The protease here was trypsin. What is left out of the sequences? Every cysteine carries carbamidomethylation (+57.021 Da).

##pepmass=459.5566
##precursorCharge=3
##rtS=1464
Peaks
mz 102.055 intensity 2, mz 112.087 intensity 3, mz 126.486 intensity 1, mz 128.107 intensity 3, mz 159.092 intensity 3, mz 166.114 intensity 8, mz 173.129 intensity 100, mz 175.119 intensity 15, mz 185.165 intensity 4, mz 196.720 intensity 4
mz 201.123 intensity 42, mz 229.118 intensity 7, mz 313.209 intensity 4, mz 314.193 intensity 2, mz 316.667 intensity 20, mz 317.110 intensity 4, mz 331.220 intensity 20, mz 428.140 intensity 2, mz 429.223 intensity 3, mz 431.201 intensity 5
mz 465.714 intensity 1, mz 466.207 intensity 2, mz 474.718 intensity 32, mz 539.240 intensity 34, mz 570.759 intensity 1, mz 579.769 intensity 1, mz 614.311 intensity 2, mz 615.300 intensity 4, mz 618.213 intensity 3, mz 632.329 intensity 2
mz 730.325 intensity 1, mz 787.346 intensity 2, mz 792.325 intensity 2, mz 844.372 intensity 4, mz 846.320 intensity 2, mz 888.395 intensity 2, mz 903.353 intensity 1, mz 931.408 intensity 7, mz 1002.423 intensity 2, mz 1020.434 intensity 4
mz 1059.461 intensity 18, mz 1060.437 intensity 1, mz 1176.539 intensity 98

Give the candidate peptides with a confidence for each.
SLVESGGDWDRR (confidence 99%)

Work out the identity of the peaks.
175.12 -> y1; 331.22 -> y2; 166.11 -> y2++; 632.33 -> y4; 316.67 -> y4++; 431.20 -> y7++; 474.72 -> y8++; 539.24 -> y9++; 1176.54 -> y10; 201.12 -> b2; 931.41 -> b9; 313.21 -> y2-H2O; 314.19 -> y2-NH3; 429.22 -> y3-NH3; 614.31 -> y4-H2O; 615.30 -> y4-NH3; 730.33 -> y5-NH3; 787.35 -> y6-NH3; 844.37 -> y7-NH3; 465.71 -> y8-H2O++; 466.21 -> y8-NH3++; 1059.46 -> y9-H2O; 1060.44 -> y9-NH3; 579.77 -> y10-H2O++; 173.13 -> a2; 229.12 -> int VE; 317.11 -> int SGGD; 102.06 -> imm E; 112.09 -> imm R-NH3; 159.09 -> imm W

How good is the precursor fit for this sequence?
The computed m/z is 459.5566; the error is therefore -0.1 ppm.

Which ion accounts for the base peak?
At m/z 173.129: a2, corresponding to the first 2 residues (SL), charge 1+, minus CO.

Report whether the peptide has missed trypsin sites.
1 skipped, after R11.